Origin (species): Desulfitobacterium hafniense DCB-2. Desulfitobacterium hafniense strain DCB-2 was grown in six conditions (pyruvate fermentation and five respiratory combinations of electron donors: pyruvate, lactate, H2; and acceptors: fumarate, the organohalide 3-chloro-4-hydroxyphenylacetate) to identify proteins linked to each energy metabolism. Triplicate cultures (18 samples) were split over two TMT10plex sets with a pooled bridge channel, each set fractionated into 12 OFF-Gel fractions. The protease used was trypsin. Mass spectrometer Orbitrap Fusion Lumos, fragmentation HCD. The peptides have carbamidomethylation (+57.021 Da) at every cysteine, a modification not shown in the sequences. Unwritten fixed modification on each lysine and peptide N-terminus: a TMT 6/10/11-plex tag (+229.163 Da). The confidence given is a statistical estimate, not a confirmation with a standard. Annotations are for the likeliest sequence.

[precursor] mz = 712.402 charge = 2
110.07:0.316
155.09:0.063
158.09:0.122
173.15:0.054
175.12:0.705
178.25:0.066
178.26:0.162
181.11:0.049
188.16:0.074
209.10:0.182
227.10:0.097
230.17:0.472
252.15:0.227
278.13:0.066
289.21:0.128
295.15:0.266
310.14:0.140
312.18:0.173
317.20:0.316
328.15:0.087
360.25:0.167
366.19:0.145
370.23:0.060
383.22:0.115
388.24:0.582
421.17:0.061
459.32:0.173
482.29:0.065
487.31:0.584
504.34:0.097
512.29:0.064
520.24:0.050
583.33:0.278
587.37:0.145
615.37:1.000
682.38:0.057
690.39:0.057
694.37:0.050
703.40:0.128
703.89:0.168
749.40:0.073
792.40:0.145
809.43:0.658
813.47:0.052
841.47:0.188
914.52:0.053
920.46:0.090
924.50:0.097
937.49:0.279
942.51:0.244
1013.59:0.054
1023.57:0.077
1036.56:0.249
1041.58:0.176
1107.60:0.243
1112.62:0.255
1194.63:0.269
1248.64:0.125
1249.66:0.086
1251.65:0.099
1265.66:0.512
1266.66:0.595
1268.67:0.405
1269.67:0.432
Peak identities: imm H (110.07), y_1-NH3 (158.09), y_1 (175.12), internal AH-CO (181.11), internal AH (209.10), internal PE (227.10), whole tag (230.17), a_1 (289.21), y_2-NH3 (295.15), internal PET-H2O (310.14), y_2 (312.18), b_1 (317.20), internal PET (328.15), a_2 (360.25), y_3-NH3 (366.19), b_2-H2O (370.23), y_3 (383.22), b_2 (388.24), a_3 (459.32), y_4 (482.29), b_3 (487.31), y_5 (583.33), a_4 (587.37), b_4 (615.37), y_6-H2O (694.37), precursor-H2O++ (703.40), precursor-NH3++ (703.89), y_7-NH3 (792.40), y_7 (809.43), a_6 (813.47), b_6 (841.47), a_7 (914.52), y_8-NH3 (920.46), b_7-H2O (924.50), y_8 (937.49), b_7 (942.51), a_8 (1013.59), b_8-H2O (1023.57), y_9 (1036.56), b_8 (1041.58), y_10 (1107.60), b_9 (1112.62)
Best candidate: SAVQPETVAHR
Reliability: 0.99
Share of listed intensity explained: 72%; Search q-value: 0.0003; Species: Desulfitobacterium hafniense